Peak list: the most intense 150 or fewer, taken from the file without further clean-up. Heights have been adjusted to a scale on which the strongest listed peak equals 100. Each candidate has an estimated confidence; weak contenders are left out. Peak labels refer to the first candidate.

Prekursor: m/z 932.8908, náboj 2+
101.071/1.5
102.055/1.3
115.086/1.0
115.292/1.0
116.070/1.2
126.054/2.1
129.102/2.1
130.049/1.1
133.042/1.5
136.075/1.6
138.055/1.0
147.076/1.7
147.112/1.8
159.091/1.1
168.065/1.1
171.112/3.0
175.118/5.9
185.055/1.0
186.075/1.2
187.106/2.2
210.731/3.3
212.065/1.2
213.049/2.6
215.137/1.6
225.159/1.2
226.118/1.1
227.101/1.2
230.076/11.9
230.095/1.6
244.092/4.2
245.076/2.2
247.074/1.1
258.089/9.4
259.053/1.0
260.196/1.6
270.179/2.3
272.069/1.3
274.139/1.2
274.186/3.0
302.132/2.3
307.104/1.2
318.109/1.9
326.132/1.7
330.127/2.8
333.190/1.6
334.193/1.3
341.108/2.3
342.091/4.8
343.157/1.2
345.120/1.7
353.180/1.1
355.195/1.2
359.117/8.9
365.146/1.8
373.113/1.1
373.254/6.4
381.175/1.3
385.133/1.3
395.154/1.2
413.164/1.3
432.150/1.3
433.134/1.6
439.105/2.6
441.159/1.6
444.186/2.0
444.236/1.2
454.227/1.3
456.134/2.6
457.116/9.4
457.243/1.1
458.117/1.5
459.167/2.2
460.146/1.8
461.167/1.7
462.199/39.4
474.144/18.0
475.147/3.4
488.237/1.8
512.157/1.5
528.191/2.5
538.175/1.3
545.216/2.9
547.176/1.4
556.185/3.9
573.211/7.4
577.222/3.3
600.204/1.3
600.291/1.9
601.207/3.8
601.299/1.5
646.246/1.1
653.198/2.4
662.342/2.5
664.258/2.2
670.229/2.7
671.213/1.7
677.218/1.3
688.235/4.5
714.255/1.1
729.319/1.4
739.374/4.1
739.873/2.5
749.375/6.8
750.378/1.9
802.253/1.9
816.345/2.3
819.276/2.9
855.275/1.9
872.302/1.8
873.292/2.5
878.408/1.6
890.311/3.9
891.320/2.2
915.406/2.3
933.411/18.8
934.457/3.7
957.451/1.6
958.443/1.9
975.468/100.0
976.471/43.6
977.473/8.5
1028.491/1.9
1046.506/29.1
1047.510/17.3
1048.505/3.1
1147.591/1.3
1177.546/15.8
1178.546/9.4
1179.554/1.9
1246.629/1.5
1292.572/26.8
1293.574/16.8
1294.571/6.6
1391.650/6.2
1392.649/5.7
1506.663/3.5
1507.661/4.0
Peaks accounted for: y1 +R (175.118) | y2 +V (274.186) | y3 +V (373.254) | y6 +SSD (662.342) | y7 +S (749.375) | y8 +E (878.408) | y9 +P (975.468) | y9++ (488.237) | y10 +A (1046.506) | y11 +M (1177.546) | y12 +D (1292.572) | y13 +V (1391.650) | y14 +D (1506.663) | b2 +DN (230.076) | b3 +E (359.117) | b4 +D (474.144) | b5 +V (573.211) | b6 +D (688.235) | b7 +M (819.276) | b8 +A (890.311) | y9-H2O (957.451) | y9-NH3 (958.443) | y10-H2O (1028.491) | b2-H2O (212.065) | b2-NH3 (213.049) | b3-H2O (341.108) | b3-NH3 (342.091) | b4-H2O (456.134) | b4-NH3 (457.116) | b5-NH3 (556.185) | b6-H2O (670.229) | b6-NH3 (671.213) | b7-NH3 (802.253) | b8-H2O (872.302) | b8-NH3 (873.292) | a5 (545.216) | internal PE (227.101) | internal NE (244.092) | internal ED (245.076) | internal DM (247.074) | internal SDV (302.132) | internal DMA (318.109) | internal DVD (330.127) | internal EDVD (459.167) | internal DVDM (461.167) | imm(E) (102.055) | b4-NH3 iso1 (458.117) | b4 iso1 (475.147) | y7 iso1 (750.378) | b8 iso1 (891.320) | y9 iso1 (976.471) | y9 iso2 (977.473) | y10 iso1 (1047.510) | y10 iso2 (1048.505) | y11 iso1 (1178.546) | y11 iso2 (1179.554) | y12 iso1 (1293.574) | y12 iso2 (1294.571) | y13 iso1 (1392.649) | y14 iso1 (1507.661)
Candidate sequences: {"DNEDVDMAPESSSDVVR": 0.90}
Modified residues: none
Theoretical neutral mass: 1863.7793 Da
Backbone bonds with an ion: 13 of 16
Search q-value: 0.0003
Protein match: Serrate RNA effector molecule homolog isoform X1 (LOC116292141, A0A6P8HFQ9)
Measured neutral mass: 1863.767 Da
Stretches of unproven order: D1-N2, S12-D14

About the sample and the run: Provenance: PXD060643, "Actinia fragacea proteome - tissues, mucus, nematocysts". The sample under study is from Actinia fragacea. Sample conditions: extract: SDT buffer protein extract, trypsin digest. Digestion protease: trypsin. The peptides were measured on Q Exactive HF.